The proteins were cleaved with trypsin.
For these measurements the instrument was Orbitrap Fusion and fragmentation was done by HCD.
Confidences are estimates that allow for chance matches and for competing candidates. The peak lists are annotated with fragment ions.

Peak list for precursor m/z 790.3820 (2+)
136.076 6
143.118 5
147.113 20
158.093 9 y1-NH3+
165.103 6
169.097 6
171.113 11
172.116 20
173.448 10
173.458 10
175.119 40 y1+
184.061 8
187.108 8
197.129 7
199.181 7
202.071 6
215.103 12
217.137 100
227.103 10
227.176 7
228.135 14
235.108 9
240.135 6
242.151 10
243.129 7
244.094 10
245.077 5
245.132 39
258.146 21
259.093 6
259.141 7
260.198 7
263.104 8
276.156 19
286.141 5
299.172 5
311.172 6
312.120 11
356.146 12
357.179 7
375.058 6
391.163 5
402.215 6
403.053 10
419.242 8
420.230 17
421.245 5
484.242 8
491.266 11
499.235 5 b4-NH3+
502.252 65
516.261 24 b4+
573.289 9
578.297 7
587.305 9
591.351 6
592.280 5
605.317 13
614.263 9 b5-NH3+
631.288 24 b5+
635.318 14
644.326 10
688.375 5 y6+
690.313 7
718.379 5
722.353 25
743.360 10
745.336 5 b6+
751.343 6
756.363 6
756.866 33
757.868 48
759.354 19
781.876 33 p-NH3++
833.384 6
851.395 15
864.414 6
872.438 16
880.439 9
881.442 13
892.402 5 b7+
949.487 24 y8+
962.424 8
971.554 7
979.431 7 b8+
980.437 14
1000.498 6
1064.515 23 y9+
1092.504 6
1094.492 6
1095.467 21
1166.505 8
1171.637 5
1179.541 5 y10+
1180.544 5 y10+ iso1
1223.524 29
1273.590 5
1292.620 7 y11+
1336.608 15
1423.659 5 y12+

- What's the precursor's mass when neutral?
  A neutral mass of 1578.749 Da follows from (m/z − 1.00728) × 2.

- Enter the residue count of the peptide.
  The peptide has 13 residues.

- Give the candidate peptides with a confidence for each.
  RMLDDNFSLNQAR
Match confidence: probable, 90%

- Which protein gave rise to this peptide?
  Glucose-1-phosphate adenylyltransferase, GlgD subunit (glgD, D5RDM0), residues 90 to 102.

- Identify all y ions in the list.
  y1, y6, y8, y9, y10, y11 and y12.